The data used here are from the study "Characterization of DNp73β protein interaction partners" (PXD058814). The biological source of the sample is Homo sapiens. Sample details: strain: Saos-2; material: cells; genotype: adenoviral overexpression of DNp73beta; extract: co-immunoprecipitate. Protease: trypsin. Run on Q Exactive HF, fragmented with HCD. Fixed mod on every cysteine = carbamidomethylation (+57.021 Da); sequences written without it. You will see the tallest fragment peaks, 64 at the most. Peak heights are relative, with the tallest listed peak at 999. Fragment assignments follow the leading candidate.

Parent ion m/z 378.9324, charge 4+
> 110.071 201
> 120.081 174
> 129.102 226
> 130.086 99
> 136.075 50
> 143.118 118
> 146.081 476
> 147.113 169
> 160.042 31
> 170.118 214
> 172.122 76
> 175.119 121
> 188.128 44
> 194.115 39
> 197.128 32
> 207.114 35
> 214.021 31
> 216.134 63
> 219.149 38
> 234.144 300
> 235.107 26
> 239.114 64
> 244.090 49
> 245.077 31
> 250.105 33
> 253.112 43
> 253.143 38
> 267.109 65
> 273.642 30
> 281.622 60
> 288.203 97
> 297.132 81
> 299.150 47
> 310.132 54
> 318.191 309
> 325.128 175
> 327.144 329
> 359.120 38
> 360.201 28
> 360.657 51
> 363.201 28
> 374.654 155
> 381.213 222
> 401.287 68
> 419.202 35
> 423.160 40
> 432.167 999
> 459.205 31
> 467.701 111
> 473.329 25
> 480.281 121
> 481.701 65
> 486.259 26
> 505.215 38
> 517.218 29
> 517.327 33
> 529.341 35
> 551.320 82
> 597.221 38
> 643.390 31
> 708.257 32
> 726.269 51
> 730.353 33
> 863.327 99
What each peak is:
110.071: immonium H
120.081: immonium F
129.102: y1-18
130.086: y1-17
147.113: y1
207.114: int FS-28
216.134: y2-18
234.144: y2
235.107: int FS
239.114: a2
244.090: int GGE
245.077: int ED
250.105: b7^3
253.112: b4^2
267.109: b2
281.622: b5^2
310.132: b6^2
359.120: int GGED
363.201: y3-18
374.654: b7^2
381.213: y3
423.160: b8-18^2
432.167: b8^2
480.281: y4
481.701: b9^2
505.215: b4
517.218: b10^2
551.320: y5
863.327: b8
Candidate peptides:
1) HETHGGEDVAVFSK: almost certain
Mods: none
Formula: C65H97N19O23
Precursor error: +0.0 ppm
Cleavages seen: 11 of 13
Species: Homo sapiens
Measured neutral mass: 1511.700 Da